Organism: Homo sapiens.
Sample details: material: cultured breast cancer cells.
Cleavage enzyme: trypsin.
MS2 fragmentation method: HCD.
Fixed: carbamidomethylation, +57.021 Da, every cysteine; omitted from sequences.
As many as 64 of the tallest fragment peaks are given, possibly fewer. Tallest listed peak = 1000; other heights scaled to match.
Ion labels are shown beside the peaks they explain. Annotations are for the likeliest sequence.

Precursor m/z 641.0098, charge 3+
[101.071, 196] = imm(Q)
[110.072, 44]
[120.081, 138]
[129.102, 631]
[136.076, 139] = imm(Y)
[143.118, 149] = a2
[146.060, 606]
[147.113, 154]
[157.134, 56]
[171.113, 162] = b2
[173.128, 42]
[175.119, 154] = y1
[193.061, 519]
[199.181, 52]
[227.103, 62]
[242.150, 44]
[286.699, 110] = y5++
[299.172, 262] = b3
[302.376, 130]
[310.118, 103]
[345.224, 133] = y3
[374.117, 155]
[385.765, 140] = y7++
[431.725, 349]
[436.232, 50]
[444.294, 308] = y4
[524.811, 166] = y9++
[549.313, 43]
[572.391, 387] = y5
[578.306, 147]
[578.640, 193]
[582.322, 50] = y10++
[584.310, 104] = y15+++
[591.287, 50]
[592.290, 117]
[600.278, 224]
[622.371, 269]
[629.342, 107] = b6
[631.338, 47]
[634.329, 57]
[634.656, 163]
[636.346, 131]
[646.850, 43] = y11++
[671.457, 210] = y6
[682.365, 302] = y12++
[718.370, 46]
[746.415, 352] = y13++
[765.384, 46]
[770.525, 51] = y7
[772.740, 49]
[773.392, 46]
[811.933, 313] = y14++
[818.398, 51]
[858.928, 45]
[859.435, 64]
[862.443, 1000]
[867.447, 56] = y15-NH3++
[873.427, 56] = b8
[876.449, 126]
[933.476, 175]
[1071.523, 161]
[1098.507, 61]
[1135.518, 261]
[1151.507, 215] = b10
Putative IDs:
- GLQMKAEDYDVVKVIGR	almost certain
Calculated monoisotopic mass: 1920.0139 Da; Error: -3.3 ppm; Neutral mass: 1920.008 Da; Residues whose order the peaks leave open: G1-L2, Y9-D10, I15-G16